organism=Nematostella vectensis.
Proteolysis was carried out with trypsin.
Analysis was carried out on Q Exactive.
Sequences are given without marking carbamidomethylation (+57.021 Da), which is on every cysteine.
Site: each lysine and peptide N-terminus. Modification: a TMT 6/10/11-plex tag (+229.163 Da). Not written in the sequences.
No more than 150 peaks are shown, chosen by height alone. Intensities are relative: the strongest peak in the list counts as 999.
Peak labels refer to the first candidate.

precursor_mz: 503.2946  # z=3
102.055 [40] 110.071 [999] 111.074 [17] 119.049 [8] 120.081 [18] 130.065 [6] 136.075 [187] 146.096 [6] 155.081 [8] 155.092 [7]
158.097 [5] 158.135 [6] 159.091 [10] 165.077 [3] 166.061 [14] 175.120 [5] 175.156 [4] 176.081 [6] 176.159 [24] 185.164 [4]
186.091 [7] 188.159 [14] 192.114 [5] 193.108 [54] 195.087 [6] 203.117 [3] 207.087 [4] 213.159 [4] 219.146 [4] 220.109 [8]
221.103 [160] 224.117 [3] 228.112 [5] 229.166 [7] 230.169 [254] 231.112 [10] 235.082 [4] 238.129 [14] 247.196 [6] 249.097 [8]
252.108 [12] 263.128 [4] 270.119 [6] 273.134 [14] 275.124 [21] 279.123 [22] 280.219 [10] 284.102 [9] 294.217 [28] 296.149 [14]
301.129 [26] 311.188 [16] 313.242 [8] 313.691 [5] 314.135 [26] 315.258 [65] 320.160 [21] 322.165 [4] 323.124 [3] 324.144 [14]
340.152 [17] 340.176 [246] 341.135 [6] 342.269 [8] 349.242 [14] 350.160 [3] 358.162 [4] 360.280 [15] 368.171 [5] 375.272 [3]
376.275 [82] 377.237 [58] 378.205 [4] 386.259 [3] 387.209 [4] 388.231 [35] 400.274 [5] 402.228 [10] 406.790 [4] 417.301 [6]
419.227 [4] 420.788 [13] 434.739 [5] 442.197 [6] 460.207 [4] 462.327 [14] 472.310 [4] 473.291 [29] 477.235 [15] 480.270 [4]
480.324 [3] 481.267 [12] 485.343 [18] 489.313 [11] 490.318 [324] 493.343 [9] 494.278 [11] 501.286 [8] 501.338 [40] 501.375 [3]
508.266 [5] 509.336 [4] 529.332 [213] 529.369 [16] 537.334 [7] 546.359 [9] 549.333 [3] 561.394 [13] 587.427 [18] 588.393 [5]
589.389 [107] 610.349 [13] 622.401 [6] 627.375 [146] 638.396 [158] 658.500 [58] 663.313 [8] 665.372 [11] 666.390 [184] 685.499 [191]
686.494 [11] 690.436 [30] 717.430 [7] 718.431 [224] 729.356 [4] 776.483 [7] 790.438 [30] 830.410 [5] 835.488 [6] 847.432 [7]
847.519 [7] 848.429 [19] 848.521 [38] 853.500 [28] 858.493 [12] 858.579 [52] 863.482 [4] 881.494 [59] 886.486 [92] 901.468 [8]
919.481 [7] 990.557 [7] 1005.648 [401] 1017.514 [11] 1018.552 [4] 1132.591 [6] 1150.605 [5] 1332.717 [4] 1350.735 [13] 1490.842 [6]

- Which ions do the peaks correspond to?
  102.06 (E immonium); 110.07 (H immonium); 111.07 (H immonium iso1); 120.08 (F immonium); 136.08 (Y immonium); 185.16 (int LV-28); 213.16 (int LV); 230.17 (cleaved tag); 252.11 (int HN); 273.13 (int YH-28); 301.13 (int YH); 349.24 (a1); 376.28 (y1); 377.24 (b1); 387.21 (y4-17^2); 462.33 (a2); 472.31 (b2-18); 473.29 (y2-17); 490.32 (b2); 561.39 (a3); 589.39 (b3); 610.35 (y3-17); 627.38 (y3); 690.44 (a4); 718.43 (b4); 790.44 (y4); 853.50 (a5); 863.48 (b5-18); 881.49 (b5); 901.47 (y5-18); 919.48 (y5); 990.56 (a6); 1018.55 (b6); 1132.59 (b7)

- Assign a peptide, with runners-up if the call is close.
  FLVEYHNK
Confidence: very high, 99%
Close rivals: none found

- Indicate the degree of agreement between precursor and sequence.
  By calculation the m/z is 503.2940, which means an error of +1.3 ppm.

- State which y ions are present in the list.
  y1, y3, y4 and y5.

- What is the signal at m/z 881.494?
  The signal at m/z 881.494 corresponds to b5, namely the first 5 residues (FLVEY), charge 1+.

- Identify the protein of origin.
  Sorting nexin (NEMVEDRAFT_v1g161158, A7RP73), residues 204 to 211.